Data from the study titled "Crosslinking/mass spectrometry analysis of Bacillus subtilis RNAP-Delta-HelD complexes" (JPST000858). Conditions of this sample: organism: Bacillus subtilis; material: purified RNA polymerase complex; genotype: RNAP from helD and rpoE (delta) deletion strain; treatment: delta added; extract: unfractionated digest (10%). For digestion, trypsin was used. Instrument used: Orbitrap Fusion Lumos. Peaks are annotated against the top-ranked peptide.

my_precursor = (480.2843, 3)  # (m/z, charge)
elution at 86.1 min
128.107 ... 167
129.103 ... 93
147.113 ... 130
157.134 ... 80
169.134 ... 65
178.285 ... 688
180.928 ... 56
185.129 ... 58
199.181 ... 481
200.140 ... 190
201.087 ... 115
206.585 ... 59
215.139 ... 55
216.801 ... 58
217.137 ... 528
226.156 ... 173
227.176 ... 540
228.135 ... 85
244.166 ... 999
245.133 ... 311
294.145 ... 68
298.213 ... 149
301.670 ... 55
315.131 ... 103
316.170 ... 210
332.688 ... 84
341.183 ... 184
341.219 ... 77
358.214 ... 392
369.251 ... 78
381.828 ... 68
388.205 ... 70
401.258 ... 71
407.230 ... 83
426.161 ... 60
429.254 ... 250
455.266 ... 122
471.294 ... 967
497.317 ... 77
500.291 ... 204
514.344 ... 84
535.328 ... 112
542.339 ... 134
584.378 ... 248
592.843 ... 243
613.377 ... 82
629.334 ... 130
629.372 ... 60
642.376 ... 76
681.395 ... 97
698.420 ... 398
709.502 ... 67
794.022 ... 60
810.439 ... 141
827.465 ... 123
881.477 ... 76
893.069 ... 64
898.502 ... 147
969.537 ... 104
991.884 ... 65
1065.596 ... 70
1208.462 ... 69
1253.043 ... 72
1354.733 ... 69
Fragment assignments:
ion	m/z
y1 +K	147.113
y2 +P	244.166
y5 +ILN	584.378
y6 +N	698.420
b2 +LL	227.176
b3 +M	358.214
b5 +LA	542.339
b6 +A	613.377
y1-18	129.103
y2-18	226.156
y3-17	341.183
y6-17	681.395
a2	199.181
a5	514.344
LA-28 internal	157.134
LA internal	185.129
NI-28 internal	200.140
LM-28 internal	217.137
NI internal	228.135
LM internal	245.133
MLA internal	316.170
NIL internal	341.219
LMLA internal	429.254
Suggested sequence: LLMLAAQNILNPK
Match probability: 0.50
Runners-up: ILMLAAQNILNPK (confidence 0.50)